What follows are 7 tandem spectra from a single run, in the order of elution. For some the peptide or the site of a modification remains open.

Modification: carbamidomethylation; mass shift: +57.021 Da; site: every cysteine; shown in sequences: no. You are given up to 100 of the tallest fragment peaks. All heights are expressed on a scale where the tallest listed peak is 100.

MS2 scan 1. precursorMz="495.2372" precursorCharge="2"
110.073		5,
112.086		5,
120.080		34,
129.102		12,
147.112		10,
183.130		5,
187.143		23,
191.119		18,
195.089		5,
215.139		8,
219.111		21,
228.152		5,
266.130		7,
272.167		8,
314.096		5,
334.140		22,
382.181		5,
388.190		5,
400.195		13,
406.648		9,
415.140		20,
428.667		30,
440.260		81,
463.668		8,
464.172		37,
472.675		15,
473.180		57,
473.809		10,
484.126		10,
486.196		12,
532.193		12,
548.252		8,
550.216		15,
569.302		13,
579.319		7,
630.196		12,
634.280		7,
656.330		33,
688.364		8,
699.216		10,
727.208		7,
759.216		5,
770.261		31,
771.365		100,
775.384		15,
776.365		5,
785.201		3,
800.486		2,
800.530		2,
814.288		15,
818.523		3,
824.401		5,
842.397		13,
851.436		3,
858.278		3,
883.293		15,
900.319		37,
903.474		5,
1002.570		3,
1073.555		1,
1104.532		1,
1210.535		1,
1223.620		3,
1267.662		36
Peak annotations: imm. R-17 at 112.086 | imm. F at 120.080 | a2 at 191.119 | b2 at 219.111 | y2 at 272.167 | b3 at 334.140 | y4 at 440.260 | b5 at 550.216 | y5 at 569.302 | y6 at 656.330 | y7 at 771.365 | y8-18 at 824.401 | y8 at 842.397
Rank 1: FADSEPAPR
Match confidence: near certain
Modified residues: none; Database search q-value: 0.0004; Precursor neutral mass: 988.460 Da; Residues the ladder does not order: P6-A7, P8-R9

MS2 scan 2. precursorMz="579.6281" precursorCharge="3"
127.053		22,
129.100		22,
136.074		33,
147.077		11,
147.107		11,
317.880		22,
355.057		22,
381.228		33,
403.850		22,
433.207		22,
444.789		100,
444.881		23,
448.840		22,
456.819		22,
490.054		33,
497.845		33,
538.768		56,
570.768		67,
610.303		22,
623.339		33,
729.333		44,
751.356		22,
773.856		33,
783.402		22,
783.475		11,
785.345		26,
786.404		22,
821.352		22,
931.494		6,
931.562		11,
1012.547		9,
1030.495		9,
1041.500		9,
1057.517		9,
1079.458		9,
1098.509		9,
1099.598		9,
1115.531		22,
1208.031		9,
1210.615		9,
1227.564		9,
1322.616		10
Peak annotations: y1-18 at 129.100 | imm. Y at 136.074 | y3 at 381.228 | y5 at 623.339 | b7 at 751.356 | y13^2 at 783.402 | y6 at 786.404 | b8-17 at 821.352 | y9 at 1099.598
Rank 1: GNNNTHISIYLEPHK
Match confidence: very likely
Modified residues: none; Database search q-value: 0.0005; Precursor neutral mass: 1735.862 Da; Residues the ladder does not order: G1-N2, N3-H6, S8-I9, L11-E12, P13-K15

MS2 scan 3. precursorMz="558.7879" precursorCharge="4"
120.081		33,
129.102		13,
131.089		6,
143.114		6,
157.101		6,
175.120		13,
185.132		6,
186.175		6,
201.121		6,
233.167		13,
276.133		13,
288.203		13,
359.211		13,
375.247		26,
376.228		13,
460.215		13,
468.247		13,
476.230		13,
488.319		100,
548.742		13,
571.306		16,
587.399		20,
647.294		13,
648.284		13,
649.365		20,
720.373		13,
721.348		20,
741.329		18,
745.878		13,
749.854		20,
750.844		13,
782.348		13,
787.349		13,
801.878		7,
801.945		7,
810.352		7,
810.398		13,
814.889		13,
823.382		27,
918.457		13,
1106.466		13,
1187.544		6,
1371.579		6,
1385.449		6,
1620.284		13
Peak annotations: imm. F at 120.081 | y1 at 175.120 | y2 at 288.203 | y4 at 488.319 | y5 at 587.399 | b6 at 647.294 | b14-17^2 at 741.329 | b14^2 at 749.854 | b8-18 at 787.349 | b15^2 at 823.382 | b9 at 918.457
Rank 1: KNMSADSAIMHPSQFVISLR
Match confidence: very likely
Modified residues: none; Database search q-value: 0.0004; Precursor neutral mass: 2231.122 Da; Residues the ladder does not order: K1-D6, S7-I9, M10-Q14, I17-S18

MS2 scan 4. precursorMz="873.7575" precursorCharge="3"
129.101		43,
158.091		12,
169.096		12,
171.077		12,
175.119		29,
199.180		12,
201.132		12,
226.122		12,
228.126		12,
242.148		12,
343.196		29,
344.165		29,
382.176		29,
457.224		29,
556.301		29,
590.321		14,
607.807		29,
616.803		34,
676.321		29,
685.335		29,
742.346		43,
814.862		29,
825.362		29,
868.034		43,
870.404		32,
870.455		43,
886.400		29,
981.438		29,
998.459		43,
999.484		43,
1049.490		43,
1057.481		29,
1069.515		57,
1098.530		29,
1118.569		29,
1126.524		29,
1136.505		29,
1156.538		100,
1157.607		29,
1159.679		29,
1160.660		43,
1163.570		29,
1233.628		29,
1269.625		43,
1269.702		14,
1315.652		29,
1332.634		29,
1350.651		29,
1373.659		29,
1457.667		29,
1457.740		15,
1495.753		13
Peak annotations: y1-17 at 158.091 | y1 at 175.119 | int AFY at 382.176 | y6 at 742.346 | y7 at 870.404 | y8-17 at 981.438 | y8 at 998.459 | b8 at 1049.490 | y9 at 1069.515 | y10 at 1156.538 | y11 at 1269.625 | b11-18 at 1332.634 | b11 at 1350.651
Rank 1: MQQLRNDYISTLSAQQADAFYR
Match confidence: very likely
Modified residues: none; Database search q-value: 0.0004; Precursor neutral mass: 2618.251 Da; Residues the ladder does not order: M1-Y8, I9-T11, A17-Y21

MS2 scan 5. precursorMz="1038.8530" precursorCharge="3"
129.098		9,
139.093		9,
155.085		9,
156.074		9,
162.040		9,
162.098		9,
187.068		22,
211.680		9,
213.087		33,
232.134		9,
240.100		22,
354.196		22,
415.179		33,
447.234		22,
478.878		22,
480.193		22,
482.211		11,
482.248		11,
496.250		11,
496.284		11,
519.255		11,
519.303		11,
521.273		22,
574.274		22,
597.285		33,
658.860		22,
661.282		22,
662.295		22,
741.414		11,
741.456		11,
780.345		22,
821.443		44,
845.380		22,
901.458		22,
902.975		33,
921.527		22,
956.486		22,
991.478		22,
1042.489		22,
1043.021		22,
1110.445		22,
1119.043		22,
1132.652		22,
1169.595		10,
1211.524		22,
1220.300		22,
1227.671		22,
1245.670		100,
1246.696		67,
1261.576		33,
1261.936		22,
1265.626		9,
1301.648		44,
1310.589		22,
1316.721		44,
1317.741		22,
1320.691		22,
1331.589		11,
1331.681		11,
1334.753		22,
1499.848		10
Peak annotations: b4 at 415.179 | y4 at 521.273 | b6-18 at 597.285 | y12^2 at 658.860 | y7 at 821.443 | y16^2 at 902.975 | y11-18 at 1227.671 | y11 at 1245.670 | b12 at 1310.589 | y12 at 1316.721
Rank 1: EVADVTYTLCGTPDYIAPEVVATKPYNK
Match confidence: toss-up
Precursor neutral mass: 3113.537 Da

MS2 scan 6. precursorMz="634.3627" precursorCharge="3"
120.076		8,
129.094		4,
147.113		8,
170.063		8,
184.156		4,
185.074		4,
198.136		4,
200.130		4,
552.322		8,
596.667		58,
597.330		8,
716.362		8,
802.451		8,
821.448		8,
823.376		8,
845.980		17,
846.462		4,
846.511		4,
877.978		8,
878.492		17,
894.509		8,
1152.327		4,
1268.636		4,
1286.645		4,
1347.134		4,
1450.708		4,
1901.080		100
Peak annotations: y1 at 147.113 | y15^3 at 596.667 | y13^2 at 802.451 | b14^2 at 821.448 | y14^2 at 845.980 | b15^2 at 877.978 | y15^2 at 894.509 | p at 1901.080
Rank 1: IPSKEEFVARIEEILK
Match confidence: very likely
Modified residues: none; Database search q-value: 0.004; Precursor neutral mass: 1900.066 Da; Residues the ladder does not order: K4-I14

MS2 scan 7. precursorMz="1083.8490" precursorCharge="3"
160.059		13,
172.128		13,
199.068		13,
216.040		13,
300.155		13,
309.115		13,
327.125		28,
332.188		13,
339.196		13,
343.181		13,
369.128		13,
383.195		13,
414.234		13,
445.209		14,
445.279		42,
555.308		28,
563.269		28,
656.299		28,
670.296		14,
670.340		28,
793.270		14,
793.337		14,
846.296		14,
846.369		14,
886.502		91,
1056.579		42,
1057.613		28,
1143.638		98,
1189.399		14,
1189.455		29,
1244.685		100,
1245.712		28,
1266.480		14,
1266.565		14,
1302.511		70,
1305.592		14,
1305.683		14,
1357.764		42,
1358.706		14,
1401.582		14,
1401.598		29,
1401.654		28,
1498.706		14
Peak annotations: y3 at 332.188 | y4 at 445.279 | b8-18 at 793.270 | y8 at 886.502 | y11 at 1143.638 | y12 at 1244.685 | b13 at 1302.511 | y13 at 1357.764 | b14 at 1401.582
Rank 1: ASYGDDDSGYSAIVSTSSELTSAVNDLVINAK
Match confidence: very likely
Modified residues: none; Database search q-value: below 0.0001; Precursor neutral mass: 3248.525 Da; Residues the ladder does not order: A1-I13, S15-E19, S22-V24, N25-V28, N30-K32

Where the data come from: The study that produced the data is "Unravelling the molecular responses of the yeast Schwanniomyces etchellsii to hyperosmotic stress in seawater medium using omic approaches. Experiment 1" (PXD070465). For digestion, trypsin was used. The instrument in this experiment was TripleTOF 6600+.